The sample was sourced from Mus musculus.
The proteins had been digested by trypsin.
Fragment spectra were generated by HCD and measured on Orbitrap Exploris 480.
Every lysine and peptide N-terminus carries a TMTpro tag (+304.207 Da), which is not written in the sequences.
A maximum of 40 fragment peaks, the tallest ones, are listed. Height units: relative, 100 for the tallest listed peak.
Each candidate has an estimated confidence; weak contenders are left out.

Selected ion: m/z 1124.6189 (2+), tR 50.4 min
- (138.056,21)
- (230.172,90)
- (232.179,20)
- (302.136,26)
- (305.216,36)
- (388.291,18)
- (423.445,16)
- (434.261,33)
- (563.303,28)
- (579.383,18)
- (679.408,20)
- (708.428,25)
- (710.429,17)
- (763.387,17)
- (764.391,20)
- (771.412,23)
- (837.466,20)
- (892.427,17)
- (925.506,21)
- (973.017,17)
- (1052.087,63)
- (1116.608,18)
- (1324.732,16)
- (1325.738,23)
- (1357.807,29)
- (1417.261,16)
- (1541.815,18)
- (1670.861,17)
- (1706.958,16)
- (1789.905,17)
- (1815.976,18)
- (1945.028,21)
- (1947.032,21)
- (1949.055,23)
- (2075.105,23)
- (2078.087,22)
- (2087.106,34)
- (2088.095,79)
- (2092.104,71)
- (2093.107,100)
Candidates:
* EEAEEKSEEKQ: 0.99
Theoretical neutral mass: 2247.2052 Da
Precursor mass error: +8.0 ppm
Backbone bonds with an ion: 8 of 10
Protein: Ran-specific GTPase-activating protein (Ranbp1, P34022)
Protein positions: 193-203
Observed mass: 2247.223 Da
Order not fixed by the main ion series: A3-E4, K10-Q11
Interpreted peaks: 305.216 -> cleaved tag, 434.261 -> b1, 563.303 -> b2, 579.383 -> y2, 708.428 -> y3, 763.387 -> b4, 837.466 -> y4, 892.427 -> b5, 1324.732 -> b6, 1325.738 -> b6 iso1